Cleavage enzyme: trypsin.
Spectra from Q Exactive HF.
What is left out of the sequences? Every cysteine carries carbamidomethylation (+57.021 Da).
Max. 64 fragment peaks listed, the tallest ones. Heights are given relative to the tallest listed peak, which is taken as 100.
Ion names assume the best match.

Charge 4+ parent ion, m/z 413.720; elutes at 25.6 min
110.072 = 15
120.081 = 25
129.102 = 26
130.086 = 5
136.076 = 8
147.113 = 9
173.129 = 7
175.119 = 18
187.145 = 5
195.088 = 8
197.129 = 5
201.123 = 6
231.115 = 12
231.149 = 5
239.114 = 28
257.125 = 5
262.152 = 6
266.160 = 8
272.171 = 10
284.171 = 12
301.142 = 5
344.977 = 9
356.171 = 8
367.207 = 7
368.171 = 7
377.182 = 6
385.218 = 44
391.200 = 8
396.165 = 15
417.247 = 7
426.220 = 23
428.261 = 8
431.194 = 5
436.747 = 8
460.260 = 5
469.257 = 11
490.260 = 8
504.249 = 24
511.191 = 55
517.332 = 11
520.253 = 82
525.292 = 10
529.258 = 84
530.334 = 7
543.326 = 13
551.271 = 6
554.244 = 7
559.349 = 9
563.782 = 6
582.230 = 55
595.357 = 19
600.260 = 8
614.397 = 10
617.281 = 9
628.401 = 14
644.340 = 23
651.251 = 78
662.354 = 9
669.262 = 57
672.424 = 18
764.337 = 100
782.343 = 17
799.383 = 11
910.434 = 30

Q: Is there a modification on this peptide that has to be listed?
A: Yes, as follows: cyclisation to pyroglutamate on the N-terminus.

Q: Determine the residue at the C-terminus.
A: K (lysine).

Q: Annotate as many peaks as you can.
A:
147.113  y1 +K
284.171  y2 +H
385.218  y3 +T
595.357  y5 +PI
396.165  b3 +[Gln->pyro-Glu]-QFH
511.191  b4 +D
582.230  b5 +A
669.262  b6 +S
782.343  b7 +I
910.434  b8 +K
529.258  b9(2+) +F
129.102  y1-H2O
130.086  y1-NH3
266.160  y2-H2O
367.207  y3-H2O
651.251  b6-H2O
764.337  b7-H2O
520.253  b9-H2O(2+)
231.115  a2
368.171  a3
173.129  int SI-CO
201.123  int SI
239.114  int TH
110.072  H immonium
120.081  F immonium

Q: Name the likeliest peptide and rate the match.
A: [Gln->pyro-Glu]-QFHDASIKFPITHK [almost certain, 99%]

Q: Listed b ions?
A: b3, b4, b5, b6, b7, b8 and b9.